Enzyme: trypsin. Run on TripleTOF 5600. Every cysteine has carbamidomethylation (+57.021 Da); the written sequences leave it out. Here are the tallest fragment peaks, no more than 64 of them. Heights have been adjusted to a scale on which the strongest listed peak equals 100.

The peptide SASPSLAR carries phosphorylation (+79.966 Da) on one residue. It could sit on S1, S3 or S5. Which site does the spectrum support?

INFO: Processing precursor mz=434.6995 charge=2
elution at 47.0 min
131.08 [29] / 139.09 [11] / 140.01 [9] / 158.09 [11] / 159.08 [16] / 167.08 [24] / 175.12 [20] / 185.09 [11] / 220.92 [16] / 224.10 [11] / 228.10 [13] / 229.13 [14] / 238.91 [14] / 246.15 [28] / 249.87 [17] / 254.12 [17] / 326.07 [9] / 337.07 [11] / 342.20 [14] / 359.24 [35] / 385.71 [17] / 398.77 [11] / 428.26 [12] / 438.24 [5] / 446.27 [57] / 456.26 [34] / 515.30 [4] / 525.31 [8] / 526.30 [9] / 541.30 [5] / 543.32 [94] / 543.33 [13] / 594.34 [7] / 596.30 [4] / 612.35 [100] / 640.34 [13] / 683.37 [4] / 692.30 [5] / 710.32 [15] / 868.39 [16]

Localized to S3: SAS(ph)PSLAR. Looking at b2 at 159.08 and y6 at 710.32, the match is with S3, not with S1. The fragment evidence, b3 at 326.07, y4 at 446.27 and y5 at 543.32, agrees with S3 but not with S5.

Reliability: near certain, 99%
Peaks accounted for: 131.08 a2, 158.09 y1-NH3, 159.08 b2, 167.08 int PS-H2O, 175.12 y1, 185.09 int PS, 228.10 b3-H3PO4, 229.13 y2-NH3, 246.15 y2, 326.07 b3, 359.24 y3, 385.71 precursor-H3PO4++, 428.26 y4-H2O, 446.27 y4, 525.31 y5-H2O, 526.30 y5-NH3, 543.32 y5, 596.30 b7-H3PO4, 612.35 y6-H3PO4, 710.32 y6, 868.39 precursor